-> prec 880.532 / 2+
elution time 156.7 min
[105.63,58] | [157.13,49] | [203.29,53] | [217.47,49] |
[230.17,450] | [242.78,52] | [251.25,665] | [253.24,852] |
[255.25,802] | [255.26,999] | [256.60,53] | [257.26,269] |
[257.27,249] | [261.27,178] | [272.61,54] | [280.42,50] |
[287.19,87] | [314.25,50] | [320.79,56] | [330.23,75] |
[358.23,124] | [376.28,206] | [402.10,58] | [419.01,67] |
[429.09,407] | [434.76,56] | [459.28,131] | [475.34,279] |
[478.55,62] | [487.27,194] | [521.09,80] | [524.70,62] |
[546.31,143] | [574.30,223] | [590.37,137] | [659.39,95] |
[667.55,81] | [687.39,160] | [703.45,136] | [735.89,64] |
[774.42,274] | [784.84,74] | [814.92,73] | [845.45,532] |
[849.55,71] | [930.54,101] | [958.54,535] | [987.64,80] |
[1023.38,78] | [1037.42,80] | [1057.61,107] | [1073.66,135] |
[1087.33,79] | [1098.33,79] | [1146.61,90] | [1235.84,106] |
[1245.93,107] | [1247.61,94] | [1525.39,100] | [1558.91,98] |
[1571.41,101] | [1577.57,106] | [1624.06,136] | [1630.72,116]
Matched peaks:
intact tag	230.17
b1	287.19
a2	330.23
b2	358.23
y1	376.28
a3	459.28
y2	475.34
b3	487.27
a4	546.31
b4	574.30
y3	590.37
a5	659.39
b5	687.39
y4	703.45
b6	774.42
b7	845.45
b8	958.54
b9	1057.61
Leading candidate: (+229.16)-GAESLSALVLDVK(+229.16), 99%
Calculated mass: 1759.0497 Da
Intensity explained: 35%
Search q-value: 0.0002
Source protein: Thymidine phosphorylase (A0A3Q2EFP3)
Residues: 191-203
Species: Cyprinodon variegatus
Order taken from the database: none

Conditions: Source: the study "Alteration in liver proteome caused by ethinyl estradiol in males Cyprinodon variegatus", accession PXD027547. The sample derives from Cyprinodon variegatus. Sample details: run type: fraction series; material: liver; sex: male; TMT mix: 5 ethinyl estradiol 100 ng/L pools and 5 solvent control (DMSO) pools; time: 7 days exposure. Cleaved with trypsin. Which instrument? LTQ Orbitrap Elite.